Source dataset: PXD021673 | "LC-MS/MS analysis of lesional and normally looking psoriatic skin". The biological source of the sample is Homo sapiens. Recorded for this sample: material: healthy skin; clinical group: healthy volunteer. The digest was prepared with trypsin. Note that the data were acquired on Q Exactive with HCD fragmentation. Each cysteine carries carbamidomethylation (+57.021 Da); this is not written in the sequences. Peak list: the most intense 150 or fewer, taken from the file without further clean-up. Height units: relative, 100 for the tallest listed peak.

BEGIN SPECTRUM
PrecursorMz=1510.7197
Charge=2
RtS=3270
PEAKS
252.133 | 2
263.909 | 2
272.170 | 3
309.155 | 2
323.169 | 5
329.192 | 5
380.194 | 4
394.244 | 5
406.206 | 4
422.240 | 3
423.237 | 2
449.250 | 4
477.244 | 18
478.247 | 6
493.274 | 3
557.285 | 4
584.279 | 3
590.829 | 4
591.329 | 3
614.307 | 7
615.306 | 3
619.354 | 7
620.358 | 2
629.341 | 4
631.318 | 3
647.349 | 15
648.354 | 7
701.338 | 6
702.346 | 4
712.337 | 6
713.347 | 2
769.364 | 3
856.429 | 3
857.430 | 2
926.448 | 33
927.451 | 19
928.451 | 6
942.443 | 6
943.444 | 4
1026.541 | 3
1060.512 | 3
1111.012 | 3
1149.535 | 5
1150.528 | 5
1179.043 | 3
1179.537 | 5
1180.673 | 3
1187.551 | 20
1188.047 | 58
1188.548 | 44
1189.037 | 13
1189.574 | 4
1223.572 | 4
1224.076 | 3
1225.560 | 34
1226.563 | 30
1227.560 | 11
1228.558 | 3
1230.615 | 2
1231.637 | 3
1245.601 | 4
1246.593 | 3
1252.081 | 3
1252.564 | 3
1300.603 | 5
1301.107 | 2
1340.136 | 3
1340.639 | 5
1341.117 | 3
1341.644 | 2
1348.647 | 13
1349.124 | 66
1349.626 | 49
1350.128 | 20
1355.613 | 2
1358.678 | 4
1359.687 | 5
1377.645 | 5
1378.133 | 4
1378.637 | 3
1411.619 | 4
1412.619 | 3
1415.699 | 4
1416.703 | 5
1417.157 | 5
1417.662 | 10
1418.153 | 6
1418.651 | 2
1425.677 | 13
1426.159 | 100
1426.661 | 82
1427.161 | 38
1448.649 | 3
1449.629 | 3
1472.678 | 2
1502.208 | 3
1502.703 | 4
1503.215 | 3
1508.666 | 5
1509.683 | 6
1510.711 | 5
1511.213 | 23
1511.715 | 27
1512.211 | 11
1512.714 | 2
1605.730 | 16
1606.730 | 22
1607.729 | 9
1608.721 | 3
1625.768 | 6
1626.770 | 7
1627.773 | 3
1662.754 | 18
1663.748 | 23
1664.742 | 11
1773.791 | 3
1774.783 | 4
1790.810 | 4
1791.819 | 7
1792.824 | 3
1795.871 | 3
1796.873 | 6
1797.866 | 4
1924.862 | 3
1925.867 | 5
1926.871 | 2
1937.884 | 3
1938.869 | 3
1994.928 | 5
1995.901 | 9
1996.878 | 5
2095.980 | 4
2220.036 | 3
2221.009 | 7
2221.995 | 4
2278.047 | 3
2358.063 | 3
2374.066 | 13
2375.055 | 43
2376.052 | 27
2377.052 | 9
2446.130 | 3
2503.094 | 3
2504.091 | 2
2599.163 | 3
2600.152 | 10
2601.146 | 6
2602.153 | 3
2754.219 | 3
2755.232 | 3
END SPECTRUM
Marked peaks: 252.133 (internal PGP) | 272.170 (y2) | 309.155 (internal GPPG) | 323.169 (internal PPGA) | 329.192 (y3) | 380.194 (internal PGPQ) | 394.244 (a5) | 406.206 (internal PGPPG) | 422.240 (b5) | 477.244 (internal PGPPGA) | 478.247 (internal PGPPGA iso1) | 557.285 (y5) | 584.279 (internal PGPQGF) | 614.307 (y6) | 615.306 (y6 iso1) | 619.354 (a8) | 620.358 (a8 iso1) | 629.341 (b8-H2O) | 647.349 (b8) | 648.354 (b8 iso1) | 701.338 (y7) | 702.346 (y7 iso1) | 926.448 (y10) | 927.451 (y10 iso1) | 928.451 (y10 iso2) | 1026.541 (b12) | 1179.043 (y25-NH3(2+)) | 1179.537 (y25-NH3(2+) iso1) | 1187.551 (y25(2+)) | 1225.560 (y13) | 1226.563 (y13 iso1) | 1227.560 (y13 iso2) | 1228.558 (y13 iso3) | 1230.615 (b14) | 1340.136 (y29-NH3(2+)) | 1340.639 (y29-NH3(2+) iso1) | 1348.647 (y29(2+)) | 1358.678 (b15) | 1359.687 (b15 iso1) | 1411.619 (y15) | 1412.619 (y15 iso1) | 1415.699 (b16) | 1416.703 (b16 iso1) | 1417.157 (y31-NH3(2+)) | 1417.662 (y31-NH3(2+) iso1) | 1418.153 (y31-NH3(2+) iso2) | 1418.651 (y31-NH3(2+) iso3) | 1425.677 (y31(2+)) | 1502.208 (parent-NH3(2+)) | 1502.703 (parent-NH3(2+) iso1) | 1503.215 (parent-NH3(2+) iso2) | 1508.666 (y16) | 1510.711 (parent(2+)) | 1605.730 (y17) | 1606.730 (y17 iso1) | 1607.729 (y17 iso2) | 1608.721 (y17 iso3) | 1662.754 (y18) | 1663.748 (y18 iso1) | 1664.742 (y18 iso2) | 1773.791 (y19-NH3) | 1774.783 (y19-NH3 iso1) | 1790.810 (y19) | 1791.819 (y19 iso1) | 1792.824 (y19 iso2) | 1795.871 (b20) | 1796.873 (b20 iso1) | 1797.866 (b20 iso2) | 1937.884 (y20) | 1994.928 (y21) | 2220.036 (y23) | 2374.066 (y25) | 2446.130 (b28-H2O) | 2599.163 (y28)
Candidates:
#1 GLPGPPGAPGPQGFQGPPGEP(+15.99)GEPGASGPMGPR (85%)
#2 GLPGPPGAPGPQGFQGPPGEPGEP(+15.99)GASGPMGPR (15%)
Same sequence; the site is what is uncertain.
Modifications: oxidation on P21
Chemical formula: C132H198N38O42S
Calculated monoisotopic mass: 3019.4247 Da
Explained intensity: 40%
Backbone bonds with an ion: 19 of 32
Protein: Collagen alpha-1(I) chain (COL1A1, P02452)
Location: 188-220
Residues whose order the peaks leave open: G1-L2, P3-G4, P6-A8, P9-G10, P11-Q12, G19-E20, P21-E23, P24-A26, P29-M30, P32-R33